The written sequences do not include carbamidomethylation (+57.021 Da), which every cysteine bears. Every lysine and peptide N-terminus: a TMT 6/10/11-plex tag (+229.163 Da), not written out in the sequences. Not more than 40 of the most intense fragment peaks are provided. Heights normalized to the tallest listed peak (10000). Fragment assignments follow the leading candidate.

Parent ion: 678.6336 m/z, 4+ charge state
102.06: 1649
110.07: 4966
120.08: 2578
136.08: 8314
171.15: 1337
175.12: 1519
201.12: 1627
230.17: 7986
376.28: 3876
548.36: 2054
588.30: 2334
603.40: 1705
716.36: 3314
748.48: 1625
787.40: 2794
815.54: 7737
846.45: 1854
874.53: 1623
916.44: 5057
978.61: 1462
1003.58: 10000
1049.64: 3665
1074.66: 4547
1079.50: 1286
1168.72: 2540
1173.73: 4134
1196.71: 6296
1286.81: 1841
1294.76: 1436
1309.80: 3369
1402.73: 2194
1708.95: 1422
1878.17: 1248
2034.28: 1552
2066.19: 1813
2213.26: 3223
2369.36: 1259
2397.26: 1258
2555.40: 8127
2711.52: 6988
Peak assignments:
m/z 376.28: y1
m/z 603.40: y4
m/z 874.53: y6
m/z 1003.58: y7
m/z 1402.73: y10
m/z 815.54: b3
m/z 978.61: b4
m/z 1049.64: b5
m/z 1196.71: b6
m/z 1309.80: b7
m/z 1708.95: b10
m/z 1168.72: a6
m/z 2711.52: parent
m/z 102.06: imm. E
m/z 110.07: imm. H
m/z 120.08: imm. F
m/z 136.08: imm. Y
m/z 230.17: tag ion
ID: LKDYAFIHFDERDGAVK
Probability correct: 0.99
Mods: only the fixed ones
Formula: C117[13C]12H198N27[15N]3O33
Calculated mass: 2710.5051 Da
Precursor mass error: +0.1 ppm
Bonds covered: 9 of 16
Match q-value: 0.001
Species: Homo sapiens
Observed mass: 2710.505 Da
Order taken from the database: L1-D3, H8-D10, R12-D13, G14-V16

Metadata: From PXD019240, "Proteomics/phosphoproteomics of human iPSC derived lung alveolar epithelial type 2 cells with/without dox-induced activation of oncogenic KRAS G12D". Taxonomy: Homo sapiens. Recorded for this sample: strain: iPSC line with NKX2-1 GFP and SFTPC tdTomato reporters; material: iPSC-derived alveolar epithelial type 2 cells; genotype: doxycycline-inducible KRAS G12D in AAVS1; extract: whole proteome; tmt mix: doxycycline vs vehicle. Proteins were subjected to digestion with trypsin. Spectra were acquired on Q Exactive HF-X. Multiply charged fragments may be listed at their singly charged m/z, since the data were charge-deconvoluted.